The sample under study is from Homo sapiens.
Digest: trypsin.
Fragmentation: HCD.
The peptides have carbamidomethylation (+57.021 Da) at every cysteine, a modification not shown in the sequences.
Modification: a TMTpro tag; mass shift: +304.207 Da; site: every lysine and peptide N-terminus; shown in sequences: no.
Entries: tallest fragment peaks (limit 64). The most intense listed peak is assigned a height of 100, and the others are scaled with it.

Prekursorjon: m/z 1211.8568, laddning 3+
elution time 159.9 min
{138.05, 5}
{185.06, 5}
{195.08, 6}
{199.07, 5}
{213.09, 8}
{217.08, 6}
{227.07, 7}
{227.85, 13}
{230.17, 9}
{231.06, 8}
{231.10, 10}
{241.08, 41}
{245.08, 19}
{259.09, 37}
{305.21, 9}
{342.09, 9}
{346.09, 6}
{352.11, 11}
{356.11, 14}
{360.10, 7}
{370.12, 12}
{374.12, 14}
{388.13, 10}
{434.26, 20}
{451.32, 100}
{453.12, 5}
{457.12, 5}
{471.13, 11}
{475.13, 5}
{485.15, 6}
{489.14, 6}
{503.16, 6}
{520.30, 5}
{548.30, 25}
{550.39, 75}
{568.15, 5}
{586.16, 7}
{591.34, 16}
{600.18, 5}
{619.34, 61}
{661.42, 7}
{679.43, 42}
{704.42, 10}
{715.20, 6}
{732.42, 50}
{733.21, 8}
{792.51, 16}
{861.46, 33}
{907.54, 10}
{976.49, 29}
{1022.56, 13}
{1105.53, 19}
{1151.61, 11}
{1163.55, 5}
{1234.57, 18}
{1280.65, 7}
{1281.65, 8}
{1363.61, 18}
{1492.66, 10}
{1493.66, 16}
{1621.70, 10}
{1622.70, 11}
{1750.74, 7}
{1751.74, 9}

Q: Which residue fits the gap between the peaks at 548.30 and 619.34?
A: The residue mass of alanine (A) is 71.04, which matches the gap of 71.04.

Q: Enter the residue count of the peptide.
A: 25 residues long.

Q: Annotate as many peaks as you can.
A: [(451.32, "y1"), (550.39, "y2"), (679.43, "y3"), (792.51, "y4"), (907.54, "y5"), (1022.56, "y6"), (1151.61, "y7"), (1280.65, "y8"), (434.26, "b1"), (548.30, "b2"), (619.34, "b3"), (732.42, "b4"), (861.46, "b5"), (976.49, "b6"), (1105.53, "b7"), (1234.57, "b8"), (1363.61, "b9"), (1492.66, "b10"), (1621.70, "b11"), (1750.74, "b12"), (661.42, "y3-H2O"), (520.30, "a2"), (591.34, "a3"), (704.42, "a4"), (217.08, "int ED-CO"), (227.07, "int ED-H2O"), (231.06, "int DD"), (231.10, "int EE-CO"), (241.08, "int EE-H2O"), (245.08, "int ED"), (259.09, "int EE"), (342.09, "int EDD-H2O"), (346.09, "int DDD"), (356.11, "int EDE-H2O"), (360.10, "int EDD"), (370.12, "int EEE-H2O"), (374.12, "int EDE"), (388.13, "int EEE"), (475.13, "int EDDD"), (489.14, "int EEDD"), (503.16, "int EDEE"), (305.21, "whole tag"), (1281.65, "y8 isotope"), (1493.66, "b10 isotope"), (1622.70, "b11 isotope"), (1751.74, "b12 isotope")]

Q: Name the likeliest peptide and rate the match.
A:
1. ENAIEDEEEEEEEDDDEEEDDLEVK, 0.99

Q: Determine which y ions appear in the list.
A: y1, y2, y3, y4, y5, y6, y7 and y8.

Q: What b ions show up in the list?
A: b1, b2, b3, b4, b5, b6, b7, b8, b9, b10, b11 and b12.

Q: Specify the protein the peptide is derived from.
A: Protein disulfide-isomerase A4 (PDIA4, P13667), residues 35 to 59.